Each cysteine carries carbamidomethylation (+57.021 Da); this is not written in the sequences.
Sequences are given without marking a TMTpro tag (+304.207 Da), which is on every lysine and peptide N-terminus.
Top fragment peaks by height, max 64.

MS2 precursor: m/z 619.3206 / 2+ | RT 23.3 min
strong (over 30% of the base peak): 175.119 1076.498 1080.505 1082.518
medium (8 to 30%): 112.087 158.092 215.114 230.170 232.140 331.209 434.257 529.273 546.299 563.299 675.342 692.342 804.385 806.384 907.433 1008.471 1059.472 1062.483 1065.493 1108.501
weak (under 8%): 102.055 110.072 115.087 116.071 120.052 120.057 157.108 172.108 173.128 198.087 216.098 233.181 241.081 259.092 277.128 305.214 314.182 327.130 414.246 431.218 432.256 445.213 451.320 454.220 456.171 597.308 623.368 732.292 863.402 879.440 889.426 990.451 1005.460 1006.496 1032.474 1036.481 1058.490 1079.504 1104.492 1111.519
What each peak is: 175.119: y1; 232.140: y2; 331.209: y3; 432.256: y4; 546.299: y5; 675.342: y6; 804.385: y7; 434.257: b1; 563.299: b2; 692.342: b3; 806.384: b4; 907.433: b5; 1006.496: b6; 157.108: y1-H2O; 158.092: y1-NH3; 215.114: y2-NH3; 314.182: y3-NH3; 414.246: y4-H2O; 529.273: y5-NH3; 889.426: b5-H2O; 879.440: a5; 102.055: imm. E; 112.087: imm. R-NH3; 305.214: tag ion
Rank 1: EEENTVGR (0.99)
Molecular formula: C44[13C]7H85N13[15N]2O20
Calculated mass: 1236.6271 Da
Matched intensity: 38%
Cleavages seen: 7 of 7
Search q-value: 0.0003
Organism: Homo sapiens

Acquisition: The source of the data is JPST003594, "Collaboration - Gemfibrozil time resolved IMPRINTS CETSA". This one is from Homo sapiens. Sample conditions: strain: PC3; fraction: 12. The proteins were cleaved with trypsin. Peptides were fragmented with HCD and the spectra were recorded on Q Exactive.